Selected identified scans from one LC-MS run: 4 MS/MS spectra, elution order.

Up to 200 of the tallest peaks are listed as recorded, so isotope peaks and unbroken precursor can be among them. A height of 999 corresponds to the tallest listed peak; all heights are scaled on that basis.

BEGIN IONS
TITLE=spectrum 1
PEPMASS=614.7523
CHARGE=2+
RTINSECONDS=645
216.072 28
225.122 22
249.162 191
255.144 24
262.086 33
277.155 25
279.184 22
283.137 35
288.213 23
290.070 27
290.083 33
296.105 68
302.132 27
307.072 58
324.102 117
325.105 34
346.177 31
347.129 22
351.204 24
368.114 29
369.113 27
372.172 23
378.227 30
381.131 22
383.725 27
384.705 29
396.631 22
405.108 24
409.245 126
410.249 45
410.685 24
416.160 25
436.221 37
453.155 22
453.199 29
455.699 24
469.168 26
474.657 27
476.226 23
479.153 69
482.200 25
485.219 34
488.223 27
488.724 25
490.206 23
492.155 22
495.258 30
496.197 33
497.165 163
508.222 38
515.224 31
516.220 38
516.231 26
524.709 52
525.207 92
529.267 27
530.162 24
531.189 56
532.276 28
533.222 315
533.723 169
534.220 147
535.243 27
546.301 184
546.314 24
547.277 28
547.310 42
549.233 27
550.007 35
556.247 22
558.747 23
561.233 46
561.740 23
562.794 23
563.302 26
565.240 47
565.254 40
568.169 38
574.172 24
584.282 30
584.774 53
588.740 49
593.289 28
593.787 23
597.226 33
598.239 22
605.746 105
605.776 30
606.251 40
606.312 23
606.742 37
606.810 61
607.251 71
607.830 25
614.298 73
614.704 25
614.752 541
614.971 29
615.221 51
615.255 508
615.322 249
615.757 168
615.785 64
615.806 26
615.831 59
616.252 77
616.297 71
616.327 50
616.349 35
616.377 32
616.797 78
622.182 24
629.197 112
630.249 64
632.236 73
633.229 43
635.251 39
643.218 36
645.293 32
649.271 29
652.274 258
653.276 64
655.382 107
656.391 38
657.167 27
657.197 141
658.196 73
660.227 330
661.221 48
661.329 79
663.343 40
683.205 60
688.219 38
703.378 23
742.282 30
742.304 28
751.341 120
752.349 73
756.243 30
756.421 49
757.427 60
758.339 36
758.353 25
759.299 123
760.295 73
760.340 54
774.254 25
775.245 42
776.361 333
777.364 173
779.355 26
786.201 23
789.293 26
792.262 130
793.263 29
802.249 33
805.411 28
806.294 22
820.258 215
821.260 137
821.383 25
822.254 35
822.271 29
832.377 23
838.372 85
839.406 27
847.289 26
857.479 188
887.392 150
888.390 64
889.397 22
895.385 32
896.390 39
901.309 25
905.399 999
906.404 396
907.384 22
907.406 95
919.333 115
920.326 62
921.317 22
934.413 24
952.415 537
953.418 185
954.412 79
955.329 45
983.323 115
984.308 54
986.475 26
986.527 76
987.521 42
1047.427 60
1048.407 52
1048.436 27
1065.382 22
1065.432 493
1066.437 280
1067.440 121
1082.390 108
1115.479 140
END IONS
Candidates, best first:
1. YC[+57.0215]EDDHYVK, 0.99
Elemental formula: C53H73N13O19S
Peak labels: internal C[+57.0215]E-CO = 262.09 | internal C[+57.0215]E = 290.08 | a2 = 296.11 | b2 = 324.10 | b2 M+1 = 325.11 | internal C[+57.0215]ED = 405.11 | y3 = 409.25 | y3 M+1 = 410.25 | internal DHY = 416.16 | y7++ = 453.20 | b7++ = 492.16 | internal EDDH = 497.17 | internal DHYV = 515.22 | y8-NH3++ = 524.71 | y4-NH3 = 529.27 | y8++ = 533.22 | y8++ M+1 = 533.72 | y8++ M+2 = 534.22 | y4 = 546.30 | b4 = 568.17 | parent-H2O++ = 605.75 | parent-H2O++ M+1 = 606.25 | parent++ = 614.75 | parent++ M+1 = 615.26 | parent++ M+2 = 615.76 | y5 = 661.33 | b5 = 683.21 | y6-H2O = 758.34 | y6 = 776.36 | y6 M+1 = 777.36 | a6 = 792.26 | a6 M+1 = 793.26 | b6-H2O = 802.25 | b6 = 820.26 | b6 M+1 = 821.26 | b6 M+2 = 822.27 | y7-H2O = 887.39 | y7-H2O M+1 = 888.39 | y7-H2O M+2 = 889.40 | y7 = 905.40 | y7 M+1 = 906.40 | y7 M+2 = 907.41 | a7 = 955.33 | b7 = 983.32 | y8-H2O = 1047.43 | y8-NH3 = 1048.41 | y8-H2O M+1 = 1048.44 | y8 = 1065.43 | y8 M+1 = 1066.44 | y8 M+2 = 1067.44 | b8 = 1082.39

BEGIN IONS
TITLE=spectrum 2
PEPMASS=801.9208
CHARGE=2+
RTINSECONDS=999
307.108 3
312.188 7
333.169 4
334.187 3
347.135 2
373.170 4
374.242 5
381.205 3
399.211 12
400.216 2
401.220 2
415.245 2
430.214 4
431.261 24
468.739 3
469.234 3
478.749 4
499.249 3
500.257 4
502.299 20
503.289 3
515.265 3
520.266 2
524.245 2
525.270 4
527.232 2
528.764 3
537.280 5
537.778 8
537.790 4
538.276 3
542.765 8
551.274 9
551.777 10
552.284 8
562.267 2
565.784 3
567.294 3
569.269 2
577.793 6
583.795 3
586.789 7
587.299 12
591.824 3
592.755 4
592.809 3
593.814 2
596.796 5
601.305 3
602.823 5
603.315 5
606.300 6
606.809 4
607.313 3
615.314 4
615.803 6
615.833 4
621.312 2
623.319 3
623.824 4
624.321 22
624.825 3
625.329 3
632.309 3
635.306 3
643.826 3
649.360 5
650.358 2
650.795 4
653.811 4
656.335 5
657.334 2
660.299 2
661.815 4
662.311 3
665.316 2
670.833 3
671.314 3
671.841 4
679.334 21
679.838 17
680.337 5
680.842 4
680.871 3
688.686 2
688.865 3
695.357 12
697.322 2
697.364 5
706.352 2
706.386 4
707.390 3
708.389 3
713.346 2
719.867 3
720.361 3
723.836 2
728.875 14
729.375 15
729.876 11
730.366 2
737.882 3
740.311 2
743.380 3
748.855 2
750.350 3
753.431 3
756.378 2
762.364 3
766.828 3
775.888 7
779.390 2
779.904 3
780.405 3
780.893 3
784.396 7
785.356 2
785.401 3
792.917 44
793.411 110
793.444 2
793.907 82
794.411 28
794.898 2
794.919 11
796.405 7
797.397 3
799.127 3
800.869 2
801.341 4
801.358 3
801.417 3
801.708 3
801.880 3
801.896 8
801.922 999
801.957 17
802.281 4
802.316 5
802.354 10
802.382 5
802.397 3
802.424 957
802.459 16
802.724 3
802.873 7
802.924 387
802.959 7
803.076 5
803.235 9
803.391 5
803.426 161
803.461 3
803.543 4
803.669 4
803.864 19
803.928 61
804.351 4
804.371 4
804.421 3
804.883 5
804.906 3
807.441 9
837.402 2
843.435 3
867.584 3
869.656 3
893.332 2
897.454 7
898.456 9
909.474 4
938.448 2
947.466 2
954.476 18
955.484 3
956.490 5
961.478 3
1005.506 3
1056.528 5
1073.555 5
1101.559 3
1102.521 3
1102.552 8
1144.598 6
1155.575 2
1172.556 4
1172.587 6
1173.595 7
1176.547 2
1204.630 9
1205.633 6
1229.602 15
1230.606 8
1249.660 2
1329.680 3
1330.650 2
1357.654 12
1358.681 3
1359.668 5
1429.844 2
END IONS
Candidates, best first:
1. QNRPQATTGFAGQVK, 0.99
Elemental formula: C68H111N23O22
Peak labels: y3 = 374.24 | b3-H2O = 381.21 | b3 = 399.21 | b3 M+1 = 400.22 | y4 = 431.26 | b9-H2O++ = 468.74 | b9-NH3++ = 469.23 | internal PQATT = 499.25 | y5 = 502.30 | b10-NH3++ = 542.77 | b10++ = 551.27 | b10++ M+1 = 551.78 | b10++ M+2 = 552.28 | b11-H2O++ = 577.79 | b11++ = 586.79 | y12++ = 602.82 | b5-H2O = 606.30 | b12++ = 615.31 | b5 = 624.32 | b5 M+1 = 625.33 | y6 = 649.36 | y6 M+1 = 650.36 | b13++ = 679.33 | b13++ M+1 = 679.84 | b13++ M+2 = 680.34 | b13++ M+3 = 680.84 | y13++ = 680.87 | b6 = 695.36 | y7 = 706.39 | y7 M+1 = 707.39 | b14-H2O++ = 719.87 | b14-NH3++ = 720.36 | b14++ = 728.88 | y14-NH3++ = 729.38 | y14-NH3++ M+1 = 729.88 | y14++ = 737.88 | b7-NH3 = 779.39 | parent-H2O++ = 792.92 | parent-NH3++ = 793.41 | parent-NH3++ M+1 = 793.91 | parent-NH3++ M+2 = 794.41 | parent-NH3++ M+3 = 794.92 | b7 = 796.41 | parent++ = 801.92 | y8 = 807.44 | b8 = 897.45 | b9 = 954.48 | b9 M+1 = 955.48 | a10 = 1073.56 | b10 = 1101.56 | b11 = 1172.59 | b11 M+1 = 1173.60 | y12 = 1204.63 | y12 M+1 = 1205.63 | b12 = 1229.60 | b12 M+1 = 1230.61 | b13 = 1357.65

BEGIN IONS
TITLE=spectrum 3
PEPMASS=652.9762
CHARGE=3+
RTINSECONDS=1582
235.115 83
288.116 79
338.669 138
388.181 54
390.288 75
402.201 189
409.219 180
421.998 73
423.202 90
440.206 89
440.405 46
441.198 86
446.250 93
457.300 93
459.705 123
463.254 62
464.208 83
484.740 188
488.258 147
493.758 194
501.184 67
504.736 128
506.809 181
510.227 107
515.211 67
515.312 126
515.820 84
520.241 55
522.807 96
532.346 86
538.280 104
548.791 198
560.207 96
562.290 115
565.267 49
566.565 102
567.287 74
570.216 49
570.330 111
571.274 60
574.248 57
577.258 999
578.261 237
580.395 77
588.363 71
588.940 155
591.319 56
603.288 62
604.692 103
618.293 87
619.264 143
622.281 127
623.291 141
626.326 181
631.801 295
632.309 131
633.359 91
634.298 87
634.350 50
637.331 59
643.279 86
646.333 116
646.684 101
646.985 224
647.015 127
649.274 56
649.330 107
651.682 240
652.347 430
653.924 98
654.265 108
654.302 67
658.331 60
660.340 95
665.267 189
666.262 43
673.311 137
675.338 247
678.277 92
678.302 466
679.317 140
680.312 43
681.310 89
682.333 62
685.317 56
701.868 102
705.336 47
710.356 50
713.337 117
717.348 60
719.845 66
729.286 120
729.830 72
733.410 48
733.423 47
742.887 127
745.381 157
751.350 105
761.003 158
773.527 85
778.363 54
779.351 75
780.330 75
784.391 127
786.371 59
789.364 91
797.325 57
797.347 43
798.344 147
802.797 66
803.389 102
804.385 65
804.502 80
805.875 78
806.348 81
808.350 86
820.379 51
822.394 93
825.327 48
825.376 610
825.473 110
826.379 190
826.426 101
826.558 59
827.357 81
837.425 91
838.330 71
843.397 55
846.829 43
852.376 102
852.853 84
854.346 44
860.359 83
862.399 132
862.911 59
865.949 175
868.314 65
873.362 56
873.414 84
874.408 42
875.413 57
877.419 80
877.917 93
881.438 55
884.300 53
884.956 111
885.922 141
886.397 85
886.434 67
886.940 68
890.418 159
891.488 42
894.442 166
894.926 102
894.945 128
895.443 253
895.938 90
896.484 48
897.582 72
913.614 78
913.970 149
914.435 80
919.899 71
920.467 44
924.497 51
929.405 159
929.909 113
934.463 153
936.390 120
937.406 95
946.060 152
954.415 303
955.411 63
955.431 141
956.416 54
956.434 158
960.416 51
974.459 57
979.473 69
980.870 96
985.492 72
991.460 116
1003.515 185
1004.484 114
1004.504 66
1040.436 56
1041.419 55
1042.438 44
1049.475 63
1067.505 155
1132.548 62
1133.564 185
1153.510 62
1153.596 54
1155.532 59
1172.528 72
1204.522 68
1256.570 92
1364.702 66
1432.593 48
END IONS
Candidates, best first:
1. TKTETNQSIEFTGETDR, 0.90
Elemental formula: C80H129N23O34
Peak labels: b7++ = 402.20 | y4 = 520.24 | y5 = 577.26 | y5 M+1 = 578.26 | b11-NH3++ = 631.80 | parent-H2O+++ = 646.99 | b6 = 675.34 | y6 = 678.30 | b12-NH3++ = 682.33 | b13-H2O++ = 710.36 | b7-NH3 = 786.37 | b7 = 803.39 | b7 M+1 = 804.39 | y7-NH3 = 808.35 | y7 = 825.38 | y7 M+1 = 826.38 | b8-NH3 = 873.41 | b8 = 890.42 | y8-H2O = 936.39 | y8-NH3 = 937.41 | y8 = 954.42 | y8 M+1 = 955.41 | y8 M+2 = 956.42 | b9-H2O = 985.49 | b9 = 1003.52 | y9-H2O = 1049.48 | y9 = 1067.51 | b10 = 1132.55

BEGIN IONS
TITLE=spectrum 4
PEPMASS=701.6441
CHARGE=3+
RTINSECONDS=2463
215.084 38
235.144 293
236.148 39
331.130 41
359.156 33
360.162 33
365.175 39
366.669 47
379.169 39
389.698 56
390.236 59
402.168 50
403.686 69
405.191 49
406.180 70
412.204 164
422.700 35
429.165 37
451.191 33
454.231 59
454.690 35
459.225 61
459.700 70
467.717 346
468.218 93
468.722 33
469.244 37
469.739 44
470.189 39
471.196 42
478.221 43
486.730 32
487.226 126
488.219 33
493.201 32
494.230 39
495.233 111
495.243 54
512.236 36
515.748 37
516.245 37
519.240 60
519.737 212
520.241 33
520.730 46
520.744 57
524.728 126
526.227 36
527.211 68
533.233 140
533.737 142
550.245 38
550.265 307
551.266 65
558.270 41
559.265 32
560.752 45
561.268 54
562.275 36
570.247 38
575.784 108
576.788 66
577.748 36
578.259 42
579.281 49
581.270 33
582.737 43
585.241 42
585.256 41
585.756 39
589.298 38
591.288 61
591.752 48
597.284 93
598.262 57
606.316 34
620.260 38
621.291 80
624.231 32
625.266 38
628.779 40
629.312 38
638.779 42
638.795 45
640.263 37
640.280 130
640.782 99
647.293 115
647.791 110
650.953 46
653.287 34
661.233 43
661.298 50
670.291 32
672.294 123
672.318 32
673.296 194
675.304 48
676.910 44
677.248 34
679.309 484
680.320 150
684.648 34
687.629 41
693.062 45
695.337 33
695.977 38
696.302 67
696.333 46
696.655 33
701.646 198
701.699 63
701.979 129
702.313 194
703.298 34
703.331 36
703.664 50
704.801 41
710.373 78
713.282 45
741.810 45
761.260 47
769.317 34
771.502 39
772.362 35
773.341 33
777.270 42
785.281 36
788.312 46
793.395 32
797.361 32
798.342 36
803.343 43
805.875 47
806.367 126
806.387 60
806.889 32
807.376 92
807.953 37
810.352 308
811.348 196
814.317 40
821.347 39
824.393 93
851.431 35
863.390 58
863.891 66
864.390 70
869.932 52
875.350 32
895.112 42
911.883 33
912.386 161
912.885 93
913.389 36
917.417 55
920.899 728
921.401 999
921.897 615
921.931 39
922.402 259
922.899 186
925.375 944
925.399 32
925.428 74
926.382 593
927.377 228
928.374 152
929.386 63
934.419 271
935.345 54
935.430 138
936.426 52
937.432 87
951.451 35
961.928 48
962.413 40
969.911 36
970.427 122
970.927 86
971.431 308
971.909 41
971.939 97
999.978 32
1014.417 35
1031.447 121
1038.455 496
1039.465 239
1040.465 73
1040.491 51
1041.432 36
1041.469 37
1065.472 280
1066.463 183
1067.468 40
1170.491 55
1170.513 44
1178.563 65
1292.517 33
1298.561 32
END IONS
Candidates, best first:
1. YVDDKGQQMIDMEC[+57.0215]GSVK, 0.99
Elemental formula: C86H139N23O32S3
Peak labels: a2 = 235.14 | a2 M+1 = 236.15 | internal DDK = 359.16 | internal MID = 360.16 | y4 = 390.24 | b7++ = 403.69 | b8++ = 467.72 | b8++ M+1 = 468.22 | b8++ M+2 = 468.72 | internal QMID = 488.22 | b4 = 493.20 | y9++ = 519.74 | y9++ M+1 = 520.24 | b9-NH3++ = 524.73 | b9++ = 533.23 | b9++ M+1 = 533.74 | y5 = 550.27 | y5 M+1 = 551.27 | b10-NH3++ = 581.27 | y10++ = 585.26 | y10++ M+1 = 585.76 | b5 = 621.29 | b11-NH3++ = 638.78 | y11-H2O++ = 640.28 | y11-H2O++ M+1 = 640.78 | b11++ = 647.29 | b11++ M+1 = 647.79 | y6-H2O = 661.30 | y6 = 679.31 | parent-NH3+++ = 695.98 | parent+++ = 701.65 | parent+++ M+1 = 701.98 | parent+++ M+2 = 702.31 | y12-NH3++ = 704.80 | y13++ = 741.81 | y14-NH3++ = 797.36 | y14++ = 805.88 | b7 = 806.37 | b7 M+1 = 807.38 | y7 = 810.35 | y15++ = 863.39 | y15++ M+1 = 863.89 | y15++ M+2 = 864.39 | y16-H2O++ = 911.88 | y16-NH3++ = 912.39 | y16-NH3++ M+1 = 912.89 | y16-NH3++ M+2 = 913.39 | b8-NH3 = 917.42 | y16++ = 920.90 | y16++ M+1 = 921.40 | y16++ M+2 = 921.90 | y16++ M+3 = 922.40 | y8 = 925.38 | y8 M+1 = 926.38 | b8 = 934.42 | b8 M+1 = 935.43 | b8 M+2 = 936.43 | y17-NH3++ = 961.93 | b17-H2O++ = 969.91 | y17++ = 970.43 | y17++ M+1 = 970.93 | y9 = 1038.46 | y9 M+1 = 1039.47 | y9 M+2 = 1040.47 | y9 M+3 = 1041.47 | b9 = 1065.47 | b10 = 1178.56

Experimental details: Organism(s): Adineta vaga. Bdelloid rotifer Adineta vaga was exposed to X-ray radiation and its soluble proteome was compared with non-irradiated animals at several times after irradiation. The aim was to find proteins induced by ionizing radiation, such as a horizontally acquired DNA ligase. The sample: material: whole animal soluble protein extract. The sample was digested using trypsin. Spectra from timsTOF Pro.